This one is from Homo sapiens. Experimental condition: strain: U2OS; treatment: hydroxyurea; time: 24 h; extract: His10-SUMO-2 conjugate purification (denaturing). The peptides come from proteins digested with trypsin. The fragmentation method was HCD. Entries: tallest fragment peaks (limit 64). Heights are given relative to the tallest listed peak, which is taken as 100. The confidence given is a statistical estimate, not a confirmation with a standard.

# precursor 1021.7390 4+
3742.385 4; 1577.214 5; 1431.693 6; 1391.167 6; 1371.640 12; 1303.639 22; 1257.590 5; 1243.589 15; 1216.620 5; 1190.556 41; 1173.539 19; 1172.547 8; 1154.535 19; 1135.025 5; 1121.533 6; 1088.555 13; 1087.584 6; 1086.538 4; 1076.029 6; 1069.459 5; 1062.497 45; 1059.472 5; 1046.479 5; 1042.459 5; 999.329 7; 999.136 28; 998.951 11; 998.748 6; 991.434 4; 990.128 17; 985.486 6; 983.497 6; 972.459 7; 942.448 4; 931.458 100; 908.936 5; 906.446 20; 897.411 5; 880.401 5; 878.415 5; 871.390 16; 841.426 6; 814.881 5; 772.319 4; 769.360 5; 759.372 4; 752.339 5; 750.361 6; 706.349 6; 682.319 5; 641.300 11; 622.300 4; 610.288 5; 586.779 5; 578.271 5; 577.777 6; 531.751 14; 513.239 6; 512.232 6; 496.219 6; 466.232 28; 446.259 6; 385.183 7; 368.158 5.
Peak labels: 446.259 = y4; 706.349 = y6; 931.458 = y8; 466.232 = y8²⁺; 1062.497 = y9; 531.751 = y9²⁺; 1190.556 = y10; 1303.639 = y11; 1431.693 = y12; 496.219 = b4; 772.319 = b6; 871.390 = b7; 972.459 = b8; 1059.472 = b9; 1172.547 = b10; 586.779 = b10²⁺; 1243.589 = b11; 622.300 = b11²⁺; 1371.640 = b12; 750.361 = b13²⁺; 878.415 = b15²⁺; 942.448 = b16²⁺; 1173.539 = y10-NH3; 1042.459 = b9-NH3; 1154.535 = b10-H2O; 577.777 = b10-H2O²⁺; 578.271 = b10-NH3²⁺; 385.183 = internal QQQ; 513.239 = internal QQQQ
Candidates:
* TQHEEFVTSLAQQQQQQQQQQQQLQMPQMEAEVK as its M+1 isotope (prob. 65%)
* TQHEEFVTSLAQQQQQQQ[Deamidated]QQQQQLQMPQMEAEVK (prob. 5%)
* TQHEEFVTSLAQQQQQQ[Deamidated]QQQQQQLQMPQMEAEVK (prob. 5%)